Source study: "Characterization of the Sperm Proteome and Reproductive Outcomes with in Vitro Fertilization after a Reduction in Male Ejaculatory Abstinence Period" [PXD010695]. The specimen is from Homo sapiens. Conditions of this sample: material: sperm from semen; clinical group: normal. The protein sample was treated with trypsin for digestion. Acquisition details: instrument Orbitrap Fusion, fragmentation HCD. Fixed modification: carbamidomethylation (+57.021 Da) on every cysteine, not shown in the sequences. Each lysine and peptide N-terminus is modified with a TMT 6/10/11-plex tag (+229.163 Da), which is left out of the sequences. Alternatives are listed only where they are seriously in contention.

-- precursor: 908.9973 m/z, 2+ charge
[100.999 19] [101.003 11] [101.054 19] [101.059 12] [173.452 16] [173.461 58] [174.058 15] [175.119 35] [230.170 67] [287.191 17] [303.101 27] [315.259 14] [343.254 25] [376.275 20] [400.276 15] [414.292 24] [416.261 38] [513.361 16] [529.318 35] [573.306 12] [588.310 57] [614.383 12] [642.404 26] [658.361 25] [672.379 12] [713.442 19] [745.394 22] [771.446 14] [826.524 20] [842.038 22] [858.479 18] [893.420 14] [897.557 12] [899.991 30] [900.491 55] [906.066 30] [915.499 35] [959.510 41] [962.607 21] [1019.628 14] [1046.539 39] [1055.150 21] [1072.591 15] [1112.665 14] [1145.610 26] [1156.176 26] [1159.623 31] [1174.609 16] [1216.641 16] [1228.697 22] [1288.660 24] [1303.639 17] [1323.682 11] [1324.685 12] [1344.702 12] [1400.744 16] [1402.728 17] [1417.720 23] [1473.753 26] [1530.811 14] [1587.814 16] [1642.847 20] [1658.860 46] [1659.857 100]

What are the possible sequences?
GLEESLGMVAQALNR, very strong, 99%

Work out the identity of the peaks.
175.119 y1, 230.170 tag ion, 287.191 b1, 400.276 b2, 529.318 b3, 658.361 b4, 672.379 y6, 745.394 b5, 771.446 y7, 858.479 b6, 899.991 precursor-18(2+), 900.491 precursor-18(2+)+i, 915.499 b7, 959.510 y9, 1046.539 b8, 1072.591 y10, 1145.610 b9, 1159.623 y11, 1216.641 b10, 1288.660 y12, 1344.702 b11, 1417.720 y13
Probably co-isolated: LAVEALSSLDGDLAGR/2 at m/z 908.51, with 414.292 b2, 416.261 y4, 513.361 b3, 588.310 y6, 642.404 b4, 713.442 b5, 826.524 b6, 1174.609 y12, 1228.697 b10, 1400.744 b12, 1473.753 y15